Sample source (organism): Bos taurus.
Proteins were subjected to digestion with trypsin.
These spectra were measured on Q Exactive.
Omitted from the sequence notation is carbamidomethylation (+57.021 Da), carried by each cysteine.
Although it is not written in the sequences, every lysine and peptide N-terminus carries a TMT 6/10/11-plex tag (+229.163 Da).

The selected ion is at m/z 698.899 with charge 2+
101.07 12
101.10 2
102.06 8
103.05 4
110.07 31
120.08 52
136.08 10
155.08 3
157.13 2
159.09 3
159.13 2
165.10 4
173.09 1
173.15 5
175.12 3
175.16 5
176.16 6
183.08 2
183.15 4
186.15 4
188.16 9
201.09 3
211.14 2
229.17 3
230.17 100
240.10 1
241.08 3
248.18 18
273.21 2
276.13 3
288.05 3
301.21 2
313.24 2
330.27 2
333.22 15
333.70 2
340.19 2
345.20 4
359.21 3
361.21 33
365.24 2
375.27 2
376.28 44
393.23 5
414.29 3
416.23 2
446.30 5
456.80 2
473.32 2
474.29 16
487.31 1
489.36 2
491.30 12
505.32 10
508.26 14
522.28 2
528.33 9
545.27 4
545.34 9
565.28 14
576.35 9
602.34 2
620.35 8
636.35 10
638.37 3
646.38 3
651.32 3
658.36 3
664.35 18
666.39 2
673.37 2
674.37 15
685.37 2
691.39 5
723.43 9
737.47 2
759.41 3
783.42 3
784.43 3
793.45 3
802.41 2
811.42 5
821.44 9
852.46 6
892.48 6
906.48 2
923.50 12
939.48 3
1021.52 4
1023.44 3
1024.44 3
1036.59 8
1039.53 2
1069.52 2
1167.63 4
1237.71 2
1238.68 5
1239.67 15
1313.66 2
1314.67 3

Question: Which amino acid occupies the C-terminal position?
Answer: The residue is lysine (K).

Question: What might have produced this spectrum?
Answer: MIAEFAEK
ID confidence: very strong

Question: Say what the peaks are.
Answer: 102.06 = Imm-E | 120.08 = Imm-F | 230.17 = tag ion | 333.22 = a1 | 361.21 = b1 | 376.28 = y1 | 446.30 = a2 | 474.29 = b2 | 487.31 = y2-H2O | 505.32 = y2 | 576.35 = y3 | 646.38 = a4 | 674.37 = b4 | 723.43 = y4 | 793.45 = a5 | 821.44 = b5 | 852.46 = y5 | 892.48 = b6 | 906.48 = y6-NH3 | 923.50 = y6 | 1021.52 = b7 | 1036.59 = y7

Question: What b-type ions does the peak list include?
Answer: b1, b2, b4, b5, b6 and b7.

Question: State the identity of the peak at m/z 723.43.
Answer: For m/z 723.43, the assignment is y4: the last 4 residues (FAEK), charge 1+.

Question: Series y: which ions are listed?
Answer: y1, y2, y3, y4, y5, y6 and y7.